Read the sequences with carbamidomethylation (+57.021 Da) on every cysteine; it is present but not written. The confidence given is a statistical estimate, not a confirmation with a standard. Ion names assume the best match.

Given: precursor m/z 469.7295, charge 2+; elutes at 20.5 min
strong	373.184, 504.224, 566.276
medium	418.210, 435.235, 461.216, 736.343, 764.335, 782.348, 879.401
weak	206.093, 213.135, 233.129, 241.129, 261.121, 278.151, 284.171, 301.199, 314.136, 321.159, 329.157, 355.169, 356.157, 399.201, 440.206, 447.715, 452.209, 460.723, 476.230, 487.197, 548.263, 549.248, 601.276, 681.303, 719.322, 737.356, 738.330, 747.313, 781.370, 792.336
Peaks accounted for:
435.235 → y3
566.276 → y4
681.303 → y5
782.348 → y6
373.184 → b3
504.224 → b4
601.276 → b5
764.335 → b6
321.159 → y2-NH3
418.210 → y3-NH3
548.263 → y4-H2O
549.248 → y4-NH3
241.129 → b2-NH3
355.169 → b3-H2O
356.157 → b3-NH3
487.197 → b4-NH3
747.313 → b6-NH3
476.230 → a4
736.343 → a6
460.723 → precursor-H2O²⁺
461.216 → precursor-NH3²⁺
What it could be:
  RTDMPYR | 0.99
Formula: C39H63N13O12S; Precursor error: +0.5 ppm; Bonds covered: 6 of 6; Source protein: Alpha-galactosidase (LOC110529695, A0A060X3E5); Residues: 346-352; Organism: Oncorhynchus mykiss; Observed mass: 937.444 Da; Residues the ladder does not order: none

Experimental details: organism=Oncorhynchus mykiss. The sample: material: posterior intestinal mucosa; treatment: Yersinia ruckeri biotype 2 (A7959-11) bath exposure; time: 3 days post exposure; extract: FASP tryptic digest. The protease here was trypsin. Acquisition instrument: TripleTOF 5600.